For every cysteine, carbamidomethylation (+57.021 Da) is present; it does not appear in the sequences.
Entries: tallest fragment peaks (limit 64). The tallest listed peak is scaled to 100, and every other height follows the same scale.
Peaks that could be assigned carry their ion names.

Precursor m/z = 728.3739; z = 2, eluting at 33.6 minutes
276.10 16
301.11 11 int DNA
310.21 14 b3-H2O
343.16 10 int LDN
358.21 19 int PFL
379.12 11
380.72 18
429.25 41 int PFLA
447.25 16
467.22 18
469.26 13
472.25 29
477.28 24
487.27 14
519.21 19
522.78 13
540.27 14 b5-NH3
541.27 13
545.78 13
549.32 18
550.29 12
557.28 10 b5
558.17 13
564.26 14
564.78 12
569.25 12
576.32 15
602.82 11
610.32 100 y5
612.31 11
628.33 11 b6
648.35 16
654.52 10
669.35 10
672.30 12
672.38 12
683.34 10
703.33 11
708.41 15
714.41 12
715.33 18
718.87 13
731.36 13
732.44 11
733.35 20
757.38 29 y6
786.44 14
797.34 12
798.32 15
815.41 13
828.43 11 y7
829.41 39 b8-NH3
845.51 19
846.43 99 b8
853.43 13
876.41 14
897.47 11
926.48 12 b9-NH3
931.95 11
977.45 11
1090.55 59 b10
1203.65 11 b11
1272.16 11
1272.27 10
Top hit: LTLDNAAFPFLAY [confident]
Elemental formula: C71H102N14O19
Calculated monoisotopic mass: 1454.7446 Da
Matched intensity: 42%
Protein: Transferrin receptor protein 1 (TFRC, P02786)
Position in protein: 535-547
Organism: Homo sapiens
Order taken from the database: L1-N5, P9-F10, A12-Y13

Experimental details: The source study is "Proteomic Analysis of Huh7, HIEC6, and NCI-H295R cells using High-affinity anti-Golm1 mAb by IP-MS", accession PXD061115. The biological source of the sample is Homo sapiens. Experimental condition: strain: NCI-H295R; treatment: control IgG pull-down; extract: immunoprecipitation. Digested with trypsin. Acquired on Bruker Daltonics timsTOF series.